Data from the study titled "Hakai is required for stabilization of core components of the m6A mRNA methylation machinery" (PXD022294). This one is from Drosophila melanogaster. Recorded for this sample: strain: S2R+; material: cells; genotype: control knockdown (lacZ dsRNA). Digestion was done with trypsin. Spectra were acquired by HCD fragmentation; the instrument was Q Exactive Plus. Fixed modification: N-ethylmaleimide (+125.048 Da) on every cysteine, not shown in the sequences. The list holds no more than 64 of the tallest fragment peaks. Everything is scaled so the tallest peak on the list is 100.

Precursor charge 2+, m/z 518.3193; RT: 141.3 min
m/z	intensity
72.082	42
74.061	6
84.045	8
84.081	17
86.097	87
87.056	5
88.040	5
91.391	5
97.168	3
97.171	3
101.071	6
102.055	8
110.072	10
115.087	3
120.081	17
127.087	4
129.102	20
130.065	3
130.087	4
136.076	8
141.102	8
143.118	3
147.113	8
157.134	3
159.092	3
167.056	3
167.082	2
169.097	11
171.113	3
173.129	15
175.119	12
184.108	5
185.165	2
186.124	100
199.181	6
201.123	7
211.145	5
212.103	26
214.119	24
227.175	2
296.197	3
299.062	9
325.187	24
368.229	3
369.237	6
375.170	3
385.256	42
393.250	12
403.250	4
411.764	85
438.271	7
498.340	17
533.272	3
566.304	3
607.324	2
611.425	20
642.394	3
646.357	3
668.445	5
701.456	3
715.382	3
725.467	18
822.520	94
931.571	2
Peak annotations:
72.08 → Imm-V
86.10 → Imm-L/I
87.06 → a1
175.12 → y1
184.11 → int(PN-CO)
186.12 → a2
199.18 → int(LI-CO)
211.15 → int(IP)
212.10 → int(PN)
214.12 → b2
227.18 → int(LI)
325.19 → int(PNL)
368.23 → y3-NH3
385.26 → y3
403.25 → y7-NH3(2+)
411.76 → y7(2+)
438.27 → int(PNLI)
498.34 → y4
611.43 → y5
725.47 → y6
822.52 → y7
Leading candidate: NVPNLIPLR - 0.99
Mods: none
Theoretical neutral mass: 1034.6237 Da
Intensity explained: 71%
Cleavages seen: 6 of 8
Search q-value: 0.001
Source protein: Transcription-associated protein 1 (Nipped-A, Q8I8U7)
Location: 1308-1316
Species: Drosophila melanogaster